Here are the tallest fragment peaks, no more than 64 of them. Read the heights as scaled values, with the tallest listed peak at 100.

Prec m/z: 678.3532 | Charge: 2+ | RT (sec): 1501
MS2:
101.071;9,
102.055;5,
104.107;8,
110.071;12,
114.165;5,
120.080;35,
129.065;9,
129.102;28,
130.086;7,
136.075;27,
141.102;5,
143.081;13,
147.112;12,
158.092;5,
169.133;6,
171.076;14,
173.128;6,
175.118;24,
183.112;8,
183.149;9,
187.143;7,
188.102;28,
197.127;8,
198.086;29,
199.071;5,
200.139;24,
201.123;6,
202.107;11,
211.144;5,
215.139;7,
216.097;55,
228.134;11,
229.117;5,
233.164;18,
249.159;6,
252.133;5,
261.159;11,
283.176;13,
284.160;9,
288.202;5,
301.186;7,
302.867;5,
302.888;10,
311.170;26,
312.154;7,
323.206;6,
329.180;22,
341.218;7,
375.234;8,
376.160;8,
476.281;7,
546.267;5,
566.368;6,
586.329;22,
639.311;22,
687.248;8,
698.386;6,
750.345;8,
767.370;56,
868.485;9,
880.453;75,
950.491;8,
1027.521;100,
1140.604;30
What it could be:
1. NTLFLQM(diox)TSLR (prob. 90%)
PTMs: dioxidation on M7; Calculated mass: 1354.6915 Da; Backbone bonds with an ion: 9 of 10; Residues whose order the peaks leave open: N1-T2
Fragment assignments: 175.118 -> y1 +R | 288.202 -> y2 +L | 375.234 -> y3 +S | 476.281 -> y4 +T | 639.311 -> y5 +M(diox) | 767.370 -> y6 +Q | 880.453 -> y7 +L | 1027.521 -> y8 +F | 1140.604 -> y9 +L | 216.097 -> b2 +NT | 329.180 -> b3 +L | 158.092 -> y1-NH3 | 750.345 -> y6-NH3 | 198.086 -> b2-H2O | 199.071 -> b2-NH3 | 311.170 -> b3-H2O | 312.154 -> b3-NH3 | 188.102 -> a2 | 301.186 -> a3 | 173.128 -> SL-CO internal | 183.112 -> SL-H2O internal | 187.143 -> TL-CO internal | 197.127 -> TL-H2O internal | 201.123 -> SL internal | 215.139 -> TL internal | 233.164 -> LF-CO internal | 261.159 -> LF internal | 101.071 -> Q immonium | 120.080 -> F immonium

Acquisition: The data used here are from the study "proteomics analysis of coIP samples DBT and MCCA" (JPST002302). Organism: Mus musculus. Sample conditions: genotype: wild type; treatment: IgG control pull-down. Proteins were digested with trypsin. Fragmentation was carried out by HCD, with Q Exactive as the instrument.